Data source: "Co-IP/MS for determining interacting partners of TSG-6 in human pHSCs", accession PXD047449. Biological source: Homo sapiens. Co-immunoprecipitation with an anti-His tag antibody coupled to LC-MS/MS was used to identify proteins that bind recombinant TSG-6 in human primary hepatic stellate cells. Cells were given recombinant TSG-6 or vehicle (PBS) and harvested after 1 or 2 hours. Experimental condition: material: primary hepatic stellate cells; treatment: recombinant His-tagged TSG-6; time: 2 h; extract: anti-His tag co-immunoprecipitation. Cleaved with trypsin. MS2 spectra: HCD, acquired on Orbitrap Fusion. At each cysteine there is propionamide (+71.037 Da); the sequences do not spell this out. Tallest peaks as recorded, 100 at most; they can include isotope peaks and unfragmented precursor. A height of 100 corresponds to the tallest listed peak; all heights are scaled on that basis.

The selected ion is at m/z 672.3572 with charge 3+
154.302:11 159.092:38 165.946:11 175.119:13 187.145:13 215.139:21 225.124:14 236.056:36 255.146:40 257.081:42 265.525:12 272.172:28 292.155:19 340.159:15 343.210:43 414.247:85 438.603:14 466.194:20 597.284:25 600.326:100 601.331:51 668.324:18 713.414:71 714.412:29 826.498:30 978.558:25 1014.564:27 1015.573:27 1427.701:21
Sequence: ELDSGLAESVSTLIWAAPR, highly likely, 90%
Precursor error: +6.3 ppm
Explained intensity: 70%
Bond coverage: 7 of 18
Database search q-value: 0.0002
Taxon: Homo sapiens
Order not fixed by the main ion series: E1-T12
Interpreted peaks:
175.119	y1 +R
272.172	y2 +P
343.210	y3 +A
414.247	y4 +A
600.326	y5 +W
713.414	y6 +I
826.498	y7 +L
255.146	y2-NH3
292.155	y5-NH3++
225.124	b2-H2O
597.284	b6-H2O
668.324	b7-H2O
215.139	a2
159.092	immonium W
601.331	y5 iso1
714.412	y6 iso1